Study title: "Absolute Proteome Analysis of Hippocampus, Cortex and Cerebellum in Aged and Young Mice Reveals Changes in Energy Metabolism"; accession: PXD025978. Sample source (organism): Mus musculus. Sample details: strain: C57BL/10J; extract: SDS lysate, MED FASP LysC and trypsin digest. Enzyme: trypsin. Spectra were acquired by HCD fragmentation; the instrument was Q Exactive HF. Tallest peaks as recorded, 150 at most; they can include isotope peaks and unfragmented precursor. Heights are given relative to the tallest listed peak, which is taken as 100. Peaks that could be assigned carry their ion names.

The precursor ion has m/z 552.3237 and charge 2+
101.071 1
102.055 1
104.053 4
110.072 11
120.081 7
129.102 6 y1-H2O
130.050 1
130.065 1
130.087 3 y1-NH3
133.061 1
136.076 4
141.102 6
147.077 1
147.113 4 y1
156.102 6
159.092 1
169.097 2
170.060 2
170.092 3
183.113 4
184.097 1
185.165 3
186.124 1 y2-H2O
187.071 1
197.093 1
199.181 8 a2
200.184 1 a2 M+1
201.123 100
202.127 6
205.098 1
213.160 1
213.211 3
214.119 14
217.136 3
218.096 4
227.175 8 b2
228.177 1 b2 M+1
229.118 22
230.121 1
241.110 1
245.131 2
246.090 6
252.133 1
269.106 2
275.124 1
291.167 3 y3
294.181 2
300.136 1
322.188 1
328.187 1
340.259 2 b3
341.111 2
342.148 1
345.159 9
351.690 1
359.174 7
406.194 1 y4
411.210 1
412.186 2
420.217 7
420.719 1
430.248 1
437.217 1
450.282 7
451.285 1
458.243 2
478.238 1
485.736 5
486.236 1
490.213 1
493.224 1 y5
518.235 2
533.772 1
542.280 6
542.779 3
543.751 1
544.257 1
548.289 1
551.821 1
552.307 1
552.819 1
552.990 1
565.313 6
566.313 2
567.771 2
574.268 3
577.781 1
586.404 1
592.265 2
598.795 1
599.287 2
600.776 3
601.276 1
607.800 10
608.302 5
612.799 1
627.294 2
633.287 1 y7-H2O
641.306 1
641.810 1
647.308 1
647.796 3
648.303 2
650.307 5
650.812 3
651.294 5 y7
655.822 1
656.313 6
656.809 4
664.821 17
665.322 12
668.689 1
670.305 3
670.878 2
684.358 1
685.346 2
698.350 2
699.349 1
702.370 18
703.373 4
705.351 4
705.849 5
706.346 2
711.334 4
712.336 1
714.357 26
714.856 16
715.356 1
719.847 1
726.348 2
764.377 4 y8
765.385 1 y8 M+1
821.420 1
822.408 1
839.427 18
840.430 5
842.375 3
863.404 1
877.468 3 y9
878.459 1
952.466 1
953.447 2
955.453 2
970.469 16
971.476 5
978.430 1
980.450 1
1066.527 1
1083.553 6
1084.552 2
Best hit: LLLLGTSN(+0.98)SGK, probability 0.50
Neutral mass: 1102.633 Da